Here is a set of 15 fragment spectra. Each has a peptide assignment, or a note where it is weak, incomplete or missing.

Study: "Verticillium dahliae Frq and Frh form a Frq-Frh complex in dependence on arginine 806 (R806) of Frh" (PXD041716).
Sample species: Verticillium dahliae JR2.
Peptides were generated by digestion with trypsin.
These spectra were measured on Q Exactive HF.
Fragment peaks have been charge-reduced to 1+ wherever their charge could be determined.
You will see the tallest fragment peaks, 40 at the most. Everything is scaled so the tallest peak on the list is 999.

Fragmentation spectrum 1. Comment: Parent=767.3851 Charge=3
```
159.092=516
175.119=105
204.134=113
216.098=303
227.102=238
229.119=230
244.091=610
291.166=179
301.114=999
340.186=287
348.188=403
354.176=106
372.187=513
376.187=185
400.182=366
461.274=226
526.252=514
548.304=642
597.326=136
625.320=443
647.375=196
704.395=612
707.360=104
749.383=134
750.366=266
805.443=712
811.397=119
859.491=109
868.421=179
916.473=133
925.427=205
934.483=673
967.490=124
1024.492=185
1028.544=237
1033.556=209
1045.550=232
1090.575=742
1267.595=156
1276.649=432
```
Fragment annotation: y2 at 204.13; y3 at 291.17; y4 at 348.19; y5 at 461.27; y6 at 548.30; y7 at 647.38; y8 at 704.40; y9 at 805.44; y10 at 934.48; y11 at 1033.56; y12 at 1090.58; y13 at 1276.65; b2 at 244.09; b3 at 301.11; b4 at 400.18; b9 at 925.43; b10 at 1024.49; b12 at 1267.60; y10-H2O at 916.47; a2 at 216.10; a4 at 372.19; PE internal at 227.10; EV internal at 229.12; PEL internal at 340.19; PELGE internal at 526.25; PELGEV internal at 625.32; immonium W at 159.09
Possible identities:
1) (+57.02)-GEGVPELGEVWGVETGVSLGSGK - 70%
Observed mass: 2299.133 Da

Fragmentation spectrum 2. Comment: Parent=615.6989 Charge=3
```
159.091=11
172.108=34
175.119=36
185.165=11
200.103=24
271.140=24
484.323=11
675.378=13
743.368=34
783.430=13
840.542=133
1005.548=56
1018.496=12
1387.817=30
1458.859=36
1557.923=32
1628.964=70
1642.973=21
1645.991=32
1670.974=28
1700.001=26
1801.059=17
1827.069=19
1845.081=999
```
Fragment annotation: y1 at 175.12; y4 at 484.32; y7 at 840.54; y15 at 1645.99; b2 at 200.10; b3 at 271.14; b10 at 1005.55; b16 at 1670.97; y12-NH3 at 1387.82; y13-NH3 at 1458.86; y14-NH3 at 1557.92; y15-NH3 at 1628.96; y16-NH3 at 1700.00; a2 at 172.11; a16 at 1642.97; p at 1845.08
Possible identities:
1) (+57.02)-AAAVAPRPVDSLRPIVR - 40%
Observed mass: 1844.075 Da

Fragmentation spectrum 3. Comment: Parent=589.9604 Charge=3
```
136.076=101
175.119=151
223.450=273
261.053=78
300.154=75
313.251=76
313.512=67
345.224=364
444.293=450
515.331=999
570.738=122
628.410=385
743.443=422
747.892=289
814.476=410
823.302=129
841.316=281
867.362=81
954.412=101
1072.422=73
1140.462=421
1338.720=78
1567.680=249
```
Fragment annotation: y1 at 175.12; y3 at 345.22; y4 at 444.29; y5 at 515.33; y6 at 628.41; y7 at 743.44; y8 at 814.48; y14++ at 747.89; b8 at 841.32; b9 at 954.41; b11 at 1140.46; b8-H2O at 823.30; IAD internal at 300.15
Possible identities:
1) SGETEDVTIADIAVGLR with a sodium ion in place of a proton (+21.982 Da) (unlocalised) - 90%
From protein: Enolase (BJF96_g7533, A0A2J8FR21)
Observed mass: 1766.859 Da

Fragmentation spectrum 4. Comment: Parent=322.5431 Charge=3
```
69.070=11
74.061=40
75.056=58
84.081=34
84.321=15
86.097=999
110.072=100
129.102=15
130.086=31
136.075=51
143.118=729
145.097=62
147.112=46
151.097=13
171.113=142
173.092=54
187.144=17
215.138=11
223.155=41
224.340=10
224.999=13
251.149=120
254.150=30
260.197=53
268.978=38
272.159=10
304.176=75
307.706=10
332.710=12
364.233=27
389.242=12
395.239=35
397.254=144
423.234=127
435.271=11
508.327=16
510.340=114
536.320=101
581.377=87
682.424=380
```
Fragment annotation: y1 at 147.11; y1++ at 74.06; y2 at 260.20; y3 at 397.25; y4 at 510.34; y5 at 581.38; y6 at 682.42; b2 at 171.11; y1-H2O at 129.10; y1-NH3 at 130.09; y6-H2O++ at 332.71; a2 at 143.12; TA-CO internal at 145.10; TA internal at 173.09; IT-CO internal at 187.14; IT internal at 215.14; LH-CO internal at 223.16; LH internal at 251.15; GIT-H2O internal at 254.15; GIT internal at 272.16; LHI internal at 364.23; TALH internal at 423.23; ALHI internal at 435.27; immonium K-NH3 at 84.08; immonium L/I at 86.10; immonium H at 110.07
Possible identities:
1) LGITALHIK - 99%
Molecular formula: C45H80N12O11
Monoisotopic mass: 964.6070 Da
Precursor error: +0.5 ppm
From protein: 40S ribosomal protein S14 (BJF96_g1594, A0A2J8EM92)
Observed mass: 964.607 Da
Peptide ends: one end was not made by the enzyme
Order taken from the database: L1-G2

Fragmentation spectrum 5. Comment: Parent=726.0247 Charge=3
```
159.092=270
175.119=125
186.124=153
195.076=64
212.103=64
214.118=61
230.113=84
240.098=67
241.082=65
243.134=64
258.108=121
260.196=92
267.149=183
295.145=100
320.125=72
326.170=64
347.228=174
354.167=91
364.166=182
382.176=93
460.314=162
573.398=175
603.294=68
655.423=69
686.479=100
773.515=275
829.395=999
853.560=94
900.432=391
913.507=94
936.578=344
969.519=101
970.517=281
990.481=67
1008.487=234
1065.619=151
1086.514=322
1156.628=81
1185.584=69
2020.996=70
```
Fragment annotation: y1 at 175.12; y4 at 603.29; y6 at 829.40; y7 at 900.43; y8 at 1086.51; y9 at 1185.58; b10 at 990.48; immonium W at 159.09
Possible identities:
1) LGTQFASDGIVWAPEQYHR picked at isotope +1 - 90%
Molecular formula: C99H143N27O29
Monoisotopic mass: 2174.0545 Da
Observed mass: 2175.052 Da (M+1 peak)
Order taken from the database: L1-I10, P14-E15, Q16-H18

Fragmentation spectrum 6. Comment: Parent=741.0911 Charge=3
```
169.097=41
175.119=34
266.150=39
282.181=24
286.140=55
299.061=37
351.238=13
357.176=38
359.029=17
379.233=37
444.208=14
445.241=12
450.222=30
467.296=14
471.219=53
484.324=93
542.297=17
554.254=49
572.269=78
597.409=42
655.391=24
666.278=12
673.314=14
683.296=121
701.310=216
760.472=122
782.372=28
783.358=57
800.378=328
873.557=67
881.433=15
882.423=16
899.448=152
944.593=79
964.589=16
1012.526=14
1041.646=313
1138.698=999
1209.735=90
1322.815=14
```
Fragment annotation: y1 at 175.12; y4 at 484.32; y5 at 597.41; y6 at 760.47; y7 at 873.56; y8 at 944.59; y9 at 1041.65; y10 at 1138.70; y11 at 1209.74; y12 at 1322.82; b2 at 286.14; b3 at 357.18; b4 at 471.22; b5 at 572.27; b6 at 701.31; b7 at 800.38; b8 at 899.45; b9 at 1012.53; y4-NH3 at 467.30; b5-H2O at 554.25; b6-H2O at 683.30; b7-H2O at 782.37; b7-NH3 at 783.36; b8-H2O at 881.43; b8-NH3 at 882.42; a6 at 673.31; AP internal at 169.10; APP internal at 266.15; IAP internal at 282.18; IAPP internal at 379.23; NTEV internal at 444.21; PPALY internal at 542.30
Possible identities:
1) (+57.02)-LDANTEVVIAPPALYLPLVR - 60%
2) LD(+57.02)ANTEVVIAPPALYLPLVR - 10%
The peaks do not settle the modification site.
Observed mass: 2220.251 Da

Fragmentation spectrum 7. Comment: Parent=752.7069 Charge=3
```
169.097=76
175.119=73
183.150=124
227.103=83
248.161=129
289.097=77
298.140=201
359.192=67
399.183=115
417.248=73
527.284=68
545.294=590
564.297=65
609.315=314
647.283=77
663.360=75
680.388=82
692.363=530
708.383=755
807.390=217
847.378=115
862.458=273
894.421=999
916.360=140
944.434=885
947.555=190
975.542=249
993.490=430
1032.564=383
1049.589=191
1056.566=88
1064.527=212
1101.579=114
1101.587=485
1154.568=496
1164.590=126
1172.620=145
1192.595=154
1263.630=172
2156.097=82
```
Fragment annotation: y2 at 248.16; y5 at 545.29; y6 at 692.36; y7 at 807.39; y8 at 894.42; y9 at 993.49; y10 at 1064.53; b5 at 609.32; b6 at 708.38; b8 at 862.46; b9 at 975.54; b10 at 1032.56; b11 at 1192.60; b12 at 1263.63; y3-H2O at 359.19; y5-H2O at 527.28; a6 at 680.39; PA internal at 169.10; GC(+57.02)A internal at 289.10; PAE internal at 298.14
Possible identities:
1) (+57.02)-GPLFHVPGLGC(+57.02)AVSDFPAETK - 45%
2) GPLFH(+57.02)VPGLGC(+57.02)AVSDFPAETK - 20%
The peaks do not settle the modification site.
Observed mass: 2255.099 Da

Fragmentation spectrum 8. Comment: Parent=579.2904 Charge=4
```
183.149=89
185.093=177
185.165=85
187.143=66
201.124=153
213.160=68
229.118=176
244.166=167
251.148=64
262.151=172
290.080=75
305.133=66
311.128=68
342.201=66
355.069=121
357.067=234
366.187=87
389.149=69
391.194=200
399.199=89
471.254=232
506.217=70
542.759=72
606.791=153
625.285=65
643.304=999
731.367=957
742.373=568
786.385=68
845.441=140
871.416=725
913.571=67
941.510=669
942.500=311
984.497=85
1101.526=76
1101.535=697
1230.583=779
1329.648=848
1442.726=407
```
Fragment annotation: y2 at 262.15; y3 at 391.19; y4 at 506.22; y6 at 731.37; y6++ at 366.19; y8 at 941.51; y8++ at 471.25; y9 at 1101.54; y10 at 1230.58; y11 at 1329.65; y12 at 1442.73; y13++ at 786.39; b7 at 643.30; b8 at 742.37; b9 at 871.42; b10 at 984.50; y9-NH3++ at 542.76; y10-H2O++ at 606.79; IV-CO internal at 185.17; EV-CO internal at 201.12; IV internal at 213.16; EV internal at 229.12; EC(+57.02) internal at 290.08; VEI internal at 342.20; VEC(+57.02) internal at 389.15
Possible identities:
1) KGAAEGEVEIVEC(+57.02)PLPKDESR picked at isotope +1 - 99%
Molecular formula: C97H161N27O36S
Monoisotopic mass: 2312.1318 Da
Observed mass: 2313.132 Da (M+1 peak)
Order taken from the database: K1-E7, P14-L15, P16-K17, S20-R21

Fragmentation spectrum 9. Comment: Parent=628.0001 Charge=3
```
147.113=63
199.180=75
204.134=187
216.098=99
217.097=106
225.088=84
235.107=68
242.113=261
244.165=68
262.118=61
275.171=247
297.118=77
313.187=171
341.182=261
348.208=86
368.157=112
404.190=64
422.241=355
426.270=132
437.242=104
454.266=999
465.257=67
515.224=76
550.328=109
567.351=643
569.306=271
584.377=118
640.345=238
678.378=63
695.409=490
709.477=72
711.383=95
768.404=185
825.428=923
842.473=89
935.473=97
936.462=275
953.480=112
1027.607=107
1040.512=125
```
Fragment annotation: y1 at 147.11; y2 at 204.13; y3 at 275.17; y4 at 422.24; y5 at 569.31; y6 at 640.35; y7 at 711.38; y8 at 768.40; y9 at 825.43; y10 at 953.48; y11 at 1040.51; b2 at 242.11; b3 at 341.18; b4 at 454.27; b5 at 567.35; b6 at 695.41; b7 at 842.47; y10-NH3 at 936.46; b6-NH3 at 678.38; a3 at 313.19; a4 at 426.27; SQ internal at 216.10; FS-H2O internal at 217.10; FS internal at 235.11
Possible identities:
1) (+57.02)-SPVILQFSQGGAAFFAGK - 75%
Observed mass: 1880.978 Da

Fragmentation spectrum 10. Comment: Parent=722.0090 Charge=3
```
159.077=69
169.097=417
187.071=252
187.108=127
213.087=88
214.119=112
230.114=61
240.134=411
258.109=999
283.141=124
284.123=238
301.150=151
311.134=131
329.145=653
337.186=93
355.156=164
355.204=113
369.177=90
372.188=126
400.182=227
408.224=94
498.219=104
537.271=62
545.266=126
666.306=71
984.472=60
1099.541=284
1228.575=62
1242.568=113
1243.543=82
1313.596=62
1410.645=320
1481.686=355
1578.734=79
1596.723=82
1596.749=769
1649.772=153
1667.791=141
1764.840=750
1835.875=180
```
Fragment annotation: y2 at 187.11; y11 at 1099.54; y12 at 1228.58; y16 at 1596.75; y17 at 1667.79; y18 at 1764.84; y19 at 1835.88; b2 at 187.07; b3 at 258.11; b4 at 329.15; b5 at 400.18; y2-H2O at 169.10; y3-H2O at 240.13; y4-H2O at 337.19; y10-H2O at 984.47; y14-H2O at 1410.65; y15-H2O at 1481.69; y16-H2O at 1578.73; y17-H2O at 1649.77; b4-H2O at 311.13; a2 at 159.08; a3 at 230.11; a4 at 301.15; a5 at 372.19; AAA internal at 214.12; PAAE internal at 369.18; PAPAA internal at 408.22; PAAEE internal at 498.22; PAPAAE internal at 537.27
Possible identities:
1) ADAAAPAPAAEEPKAEEPAPAAP with a sodium ion in place of a proton (+21.982 Da); the site is not settled - 40%
Observed mass: 2163.005 Da

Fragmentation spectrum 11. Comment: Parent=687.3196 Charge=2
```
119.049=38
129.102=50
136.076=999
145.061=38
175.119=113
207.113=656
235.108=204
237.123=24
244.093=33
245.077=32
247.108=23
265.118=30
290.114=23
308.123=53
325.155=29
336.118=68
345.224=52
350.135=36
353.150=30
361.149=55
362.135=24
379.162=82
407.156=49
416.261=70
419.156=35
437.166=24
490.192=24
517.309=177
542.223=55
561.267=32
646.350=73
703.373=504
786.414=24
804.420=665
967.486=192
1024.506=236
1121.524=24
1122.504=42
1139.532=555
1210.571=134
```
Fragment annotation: y1 at 175.12; y3 at 345.22; y4 at 416.26; y5 at 517.31; y6 at 646.35; y7 at 703.37; y8 at 804.42; y9 at 967.49; y10 at 1024.51; y11 at 1139.53; y12 at 1210.57; b2 at 235.11; b3 at 350.14; b4 at 407.16; y8-H2O at 786.41; y11-H2O at 1121.52; y11-NH3 at 1122.50; y11-H2O++ at 561.27; a2 at 207.11; a4 at 379.16; YT-CO internal at 237.12; AN(+0.98)G internal at 244.09; YT-H2O internal at 247.11; YT internal at 265.12; N(+0.98)GY internal at 336.12; N(+0.98)GYT internal at 437.17; immonium Y at 136.08
Possible identities:
1) YAN(+0.98)GYTGETAGIR - 99%
Molecular formula: C59H88N16O22
Monoisotopic mass: 1372.6259 Da
Precursor error: -0.9 ppm
From protein: 7alpha-cephem-methoxylase P8 chain (BJF96_g292, A0A2J8F8M8)
Observed mass: 1372.625 Da
Order taken from the database: G11-I12

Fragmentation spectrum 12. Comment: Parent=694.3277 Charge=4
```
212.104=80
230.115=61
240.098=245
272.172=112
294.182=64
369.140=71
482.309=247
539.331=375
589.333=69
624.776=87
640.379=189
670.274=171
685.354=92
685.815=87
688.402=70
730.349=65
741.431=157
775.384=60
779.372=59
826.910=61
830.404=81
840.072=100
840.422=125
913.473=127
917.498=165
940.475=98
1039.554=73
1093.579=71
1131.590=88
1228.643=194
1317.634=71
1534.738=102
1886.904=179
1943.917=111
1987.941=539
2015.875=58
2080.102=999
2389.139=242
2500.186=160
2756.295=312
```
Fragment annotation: y2 at 272.17; y4 at 482.31; y5 at 539.33; y6 at 640.38; y7 at 741.43; y9 at 913.47; y12++ at 624.78; y15++ at 826.91; y17 at 1886.90; y18 at 1987.94; y22 at 2389.14; y23+++ at 840.07; y23-H2O at 2500.19; b2-NH3 at 240.10; b3-NH3 at 369.14; b6-H2O at 670.27; b18-H2O at 2015.88
Possible identities:
1) QQESNTVTSFYLKPAEGDTTGPLPR with a calcium ion in place of two protons (+37.947 Da); the site is not settled - 90%
Observed mass: 2773.282 Da

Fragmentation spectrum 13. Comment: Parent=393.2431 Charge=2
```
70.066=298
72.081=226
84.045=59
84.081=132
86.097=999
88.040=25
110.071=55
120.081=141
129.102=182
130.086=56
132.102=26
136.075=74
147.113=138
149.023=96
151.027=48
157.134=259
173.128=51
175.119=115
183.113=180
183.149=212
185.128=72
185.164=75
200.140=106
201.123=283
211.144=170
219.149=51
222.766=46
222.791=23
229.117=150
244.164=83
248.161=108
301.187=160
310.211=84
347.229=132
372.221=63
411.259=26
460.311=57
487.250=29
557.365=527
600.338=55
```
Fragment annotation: y1 at 147.11; y2 at 248.16; y3 at 347.23; y4 at 460.31; y5 at 557.37; b2 at 229.12; y1-H2O at 129.10; y1-NH3 at 130.09; a2 at 201.12; PI-CO internal at 183.15; PI internal at 211.14; PIV internal at 310.21; PIVT internal at 411.26; immonium P at 70.07; immonium V at 72.08; immonium K-NH3 at 84.08; immonium L/I at 86.10; immonium D at 88.04
Possible identities:
1) LDPIVTK - 99%
Molecular formula: C36H64N8O11
Monoisotopic mass: 784.4695 Da
Precursor error: +2.8 ppm
From protein: 1,3-beta-glucanosyltransferase (BJF96_g6478, A0A2J8E779)
Observed mass: 784.472 Da
Peptide ends: one end was not made by the enzyme
Order taken from the database: L1-D2

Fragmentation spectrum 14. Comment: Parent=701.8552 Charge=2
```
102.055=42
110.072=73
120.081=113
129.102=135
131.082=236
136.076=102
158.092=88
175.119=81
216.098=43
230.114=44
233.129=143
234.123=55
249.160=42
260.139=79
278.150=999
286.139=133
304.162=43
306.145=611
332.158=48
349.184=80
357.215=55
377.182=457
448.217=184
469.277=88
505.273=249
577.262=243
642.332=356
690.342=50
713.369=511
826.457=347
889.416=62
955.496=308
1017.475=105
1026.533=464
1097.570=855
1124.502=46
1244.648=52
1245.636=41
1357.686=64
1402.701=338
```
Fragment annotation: y1 at 175.12; y3 at 349.18; y5 at 505.27; y6 at 642.33; y7 at 713.37; y8 at 826.46; y9 at 955.50; y10 at 1026.53; y11 at 1097.57; y12 at 1244.65; b2 at 306.15; b3 at 377.18; b4 at 448.22; b5 at 577.26; b6 at 690.34; y1-NH3 at 158.09; y3-NH3 at 332.16; a1 at 131.08; a2 at 278.15; p at 1402.70; immonium E at 102.06; immonium H at 110.07; immonium F at 120.08
Possible identities:
1) (+57.02)-TFAAEIAHGVSSR - 85%
Molecular formula: C60H95N19O20
Monoisotopic mass: 1401.7001 Da
Precursor error: -3.0 ppm
Observed mass: 1401.696 Da
Order taken from the database: G9-V10

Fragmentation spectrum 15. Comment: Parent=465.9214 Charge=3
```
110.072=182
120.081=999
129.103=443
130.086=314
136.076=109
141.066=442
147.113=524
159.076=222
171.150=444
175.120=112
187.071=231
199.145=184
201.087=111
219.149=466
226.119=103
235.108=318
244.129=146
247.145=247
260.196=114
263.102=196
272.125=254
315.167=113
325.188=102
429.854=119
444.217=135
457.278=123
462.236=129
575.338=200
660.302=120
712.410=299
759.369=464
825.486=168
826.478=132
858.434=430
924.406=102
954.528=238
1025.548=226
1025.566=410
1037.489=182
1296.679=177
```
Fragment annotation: y1 at 147.11; y2 at 260.20; y5 at 575.34; y7 at 825.49; y8 at 954.53; y9 at 1025.57; y12 at 1296.68; b3 at 272.13; y1-H2O at 129.10; y1-NH3 at 130.09; a3 at 244.13; immonium H at 110.07
Possible identities:
1) VN(+0.98)GVAELHSDLIK - 98%
Molecular formula: C61H102N16O21
Monoisotopic mass: 1394.7405 Da
Precursor error: +1.3 ppm
Observed mass: 1394.742 Da
Order taken from the database: N2-G3, L7-H8, S9-L11